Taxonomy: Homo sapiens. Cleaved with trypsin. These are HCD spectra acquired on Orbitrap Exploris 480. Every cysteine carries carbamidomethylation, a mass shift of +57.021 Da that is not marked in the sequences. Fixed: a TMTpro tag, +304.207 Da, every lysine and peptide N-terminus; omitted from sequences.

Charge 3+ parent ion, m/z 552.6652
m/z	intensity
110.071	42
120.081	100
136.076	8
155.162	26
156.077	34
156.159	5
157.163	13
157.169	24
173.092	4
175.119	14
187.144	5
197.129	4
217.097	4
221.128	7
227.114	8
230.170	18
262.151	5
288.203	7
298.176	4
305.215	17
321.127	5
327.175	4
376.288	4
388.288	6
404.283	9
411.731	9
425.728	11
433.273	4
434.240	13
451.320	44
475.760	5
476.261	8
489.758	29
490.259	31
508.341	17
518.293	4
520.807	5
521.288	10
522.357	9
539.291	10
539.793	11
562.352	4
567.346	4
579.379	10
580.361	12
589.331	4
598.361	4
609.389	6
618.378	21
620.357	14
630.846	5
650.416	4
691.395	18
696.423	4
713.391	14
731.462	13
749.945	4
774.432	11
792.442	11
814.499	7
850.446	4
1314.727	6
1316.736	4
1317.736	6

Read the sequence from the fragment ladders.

Precursor: m/z 552.6652; charge: 3+; neutral mass: 1654.974 Da.

Here is the y series, read from the C-terminus and starting from water plus a proton (19.018):
y1 451.320: +432.302 = K(+304.21)
y2 508.341: +57.021 = G
y3 579.379: +71.038 = A
y4 650.416: +71.037 = A
Subtract the last y ion from the whole peptide (MH+): 1005.57 = residues not identified by this step

Reading the b ions from the N-terminus, with a proton (1.007) as the start:
b2 521.288: +520.281 = possibly D + T, or E + S, after taking off the terminal +304.21
b3 620.357: +99.069 = V
b4 691.395: +71.038 = A
b5 792.442: +101.047 = T

Between the cleavages of b 792.442 and y 650.416, by the precursor mass: 214.13 = possibly L/I + T

Together the steps give <520.281>VAT<214.13>AAGK, with each open stretch written as its mass.

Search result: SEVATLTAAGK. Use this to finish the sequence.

[TMTpro]-SE weighs 520.282, for the gap of 520.281.
LT weighs 214.132, for the gap of 214.13.
Peptide mass: 1654.975 Da (calculated).

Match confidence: very high
Fragment ions: 451.320 (y1) | 508.341 (y2) | 579.379 (y3) | 650.416 (y4) | 521.288 (b2) | 620.357 (b3) | 691.395 (b4) | 792.442 (b5) | 562.352 (y3-NH3) | 774.432 (b5-H2O) | 305.215 (cleaved tag)